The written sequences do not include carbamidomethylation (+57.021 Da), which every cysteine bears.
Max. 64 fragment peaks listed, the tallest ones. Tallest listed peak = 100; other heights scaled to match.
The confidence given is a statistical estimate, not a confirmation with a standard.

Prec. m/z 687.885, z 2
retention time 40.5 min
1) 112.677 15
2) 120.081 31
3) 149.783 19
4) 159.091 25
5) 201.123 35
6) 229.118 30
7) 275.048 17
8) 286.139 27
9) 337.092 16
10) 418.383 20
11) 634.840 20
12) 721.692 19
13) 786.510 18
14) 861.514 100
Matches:
1. VEGLDPLYLLSR: very likely, 90%
Mods: none
Molecular formula: C63H103N15O19
Share of listed intensity explained: 49%
Bonds covered: 3 of 11
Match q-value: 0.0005
Source protein: ATP-dependent RNA helicase DOB1 (H312_00471, A0A059F4R9)
Position in protein: 498-509
Organism: Anncaliia algerae
Measured neutral mass: 1373.755 Da
Explained peaks: a2 = 201.123, b2 = 229.118, b3 = 286.139, y7 = 861.514

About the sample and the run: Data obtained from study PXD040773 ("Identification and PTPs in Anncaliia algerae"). The sample is from Anncaliia algerae. Sample details: material: purified polar tubes from germinated spores; extract: sequential extract: 2.5% SDS, then 2.5% SDS with 100 mM DTT. enzyme=trypsin. Recorded with HCD fragmentation (instrument: Q Exactive HF).